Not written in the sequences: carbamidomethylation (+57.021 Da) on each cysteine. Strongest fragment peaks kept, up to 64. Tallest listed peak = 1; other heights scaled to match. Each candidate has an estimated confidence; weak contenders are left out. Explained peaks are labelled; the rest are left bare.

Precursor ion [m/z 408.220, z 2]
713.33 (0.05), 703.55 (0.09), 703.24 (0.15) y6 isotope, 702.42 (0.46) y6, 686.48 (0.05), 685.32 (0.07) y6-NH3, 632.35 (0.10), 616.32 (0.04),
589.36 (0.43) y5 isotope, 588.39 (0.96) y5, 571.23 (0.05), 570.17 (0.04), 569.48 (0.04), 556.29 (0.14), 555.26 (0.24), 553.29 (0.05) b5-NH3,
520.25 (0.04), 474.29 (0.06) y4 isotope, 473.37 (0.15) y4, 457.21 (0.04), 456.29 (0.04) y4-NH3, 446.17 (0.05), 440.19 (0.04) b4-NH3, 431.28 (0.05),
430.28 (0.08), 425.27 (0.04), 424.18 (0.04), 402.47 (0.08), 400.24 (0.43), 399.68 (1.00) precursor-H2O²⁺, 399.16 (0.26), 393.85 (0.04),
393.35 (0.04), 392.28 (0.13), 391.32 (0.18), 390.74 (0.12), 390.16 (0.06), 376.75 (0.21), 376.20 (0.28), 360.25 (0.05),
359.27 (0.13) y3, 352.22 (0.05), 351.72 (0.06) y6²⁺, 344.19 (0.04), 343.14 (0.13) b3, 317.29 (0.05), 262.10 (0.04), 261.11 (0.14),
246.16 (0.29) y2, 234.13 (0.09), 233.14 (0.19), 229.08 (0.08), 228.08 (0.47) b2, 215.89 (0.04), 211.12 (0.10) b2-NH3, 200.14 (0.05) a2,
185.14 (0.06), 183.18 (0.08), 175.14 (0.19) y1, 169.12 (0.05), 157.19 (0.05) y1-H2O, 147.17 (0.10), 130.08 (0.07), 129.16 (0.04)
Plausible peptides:
1. INDNLAR (prob. 0.99)
Mods: none
Calculated monoisotopic mass: 814.4297 Da
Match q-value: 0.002
Order not fixed by the main ion series: none

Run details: Sample from Prymnesium parvum. Conditions of this sample: strain: 12B1; material: lyophilized cell pellet; extract: tryptic peptides (urea/SDS lysate). Proteolytic enzyme: trypsin. The instrument was Orbitrap Fusion, and the fragmentation method was CID. The fragment scans are low resolution (about ±0.5 m/z).